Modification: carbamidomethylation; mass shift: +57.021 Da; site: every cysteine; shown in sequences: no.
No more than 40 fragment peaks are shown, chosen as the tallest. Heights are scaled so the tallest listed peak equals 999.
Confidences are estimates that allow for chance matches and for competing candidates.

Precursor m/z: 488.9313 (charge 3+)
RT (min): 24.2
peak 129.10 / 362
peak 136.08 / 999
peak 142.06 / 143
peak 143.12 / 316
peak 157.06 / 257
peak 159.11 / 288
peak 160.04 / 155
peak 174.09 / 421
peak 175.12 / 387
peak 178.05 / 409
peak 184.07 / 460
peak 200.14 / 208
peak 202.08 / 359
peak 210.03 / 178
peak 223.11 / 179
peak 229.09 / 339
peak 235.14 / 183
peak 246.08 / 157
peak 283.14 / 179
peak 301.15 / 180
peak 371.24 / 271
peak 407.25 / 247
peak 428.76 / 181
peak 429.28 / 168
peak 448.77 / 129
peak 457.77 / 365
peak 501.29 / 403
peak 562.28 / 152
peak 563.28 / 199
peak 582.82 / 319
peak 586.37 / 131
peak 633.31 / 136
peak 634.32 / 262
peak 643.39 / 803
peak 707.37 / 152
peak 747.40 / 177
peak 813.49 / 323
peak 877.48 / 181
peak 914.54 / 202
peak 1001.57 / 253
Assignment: NSVYSTGIGSKPVR
Posterior probability: 99%
Other contenders: none
PTMs: none
Elemental formula: C63H105N19O21
Precursor error: -0.8 ppm
Matched intensity: 57%
Cleavages seen: 9 of 13
Precursor neutral mass: 1463.772 Da
Fragment assignments:
peak 129.10 / 362 "?"
peak 136.08 / 999 "imm. Y"
peak 142.06 / 143 "?"
peak 143.12 / 316 "?"
peak 157.06 / 257 "?"
peak 159.11 / 288 "?"
peak 160.04 / 155 "?"
peak 174.09 / 421 "a2"
peak 175.12 / 387 "y1"
peak 178.05 / 409 "?"
peak 184.07 / 460 "b2-H2O"
peak 200.14 / 208 "?"
peak 202.08 / 359 "b2"
peak 210.03 / 178 "?"
peak 223.11 / 179 "?"
peak 229.09 / 339 "?"
peak 235.14 / 183 "?"
peak 246.08 / 157 "?"
peak 283.14 / 179 "b3-H2O"
peak 301.15 / 180 "b3"
peak 371.24 / 271 "y3"
peak 407.25 / 247 "y8^2"
peak 428.76 / 181 "?"
peak 429.28 / 168 "?"
peak 448.77 / 129 "y9-H2O^2"
peak 457.77 / 365 "y9^2"
peak 501.29 / 403 "y10^2"
peak 562.28 / 152 "?"
peak 563.28 / 199 "?"
peak 582.82 / 319 "y11^2"
peak 586.37 / 131 "y5"
peak 633.31 / 136 "?"
peak 634.32 / 262 "?"
peak 643.39 / 803 "y6"
peak 707.37 / 152 "?"
peak 747.40 / 177 "?"
peak 813.49 / 323 "y8"
peak 877.48 / 181 "?"
peak 914.54 / 202 "y9"
peak 1001.57 / 253 "y10"

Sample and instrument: Species sampled: Macrostomum lignano. Recorded for this sample: strain: DV1; material: adhesive footprints. Digested with trypsin. Recorded with HCD fragmentation (instrument: Q Exactive).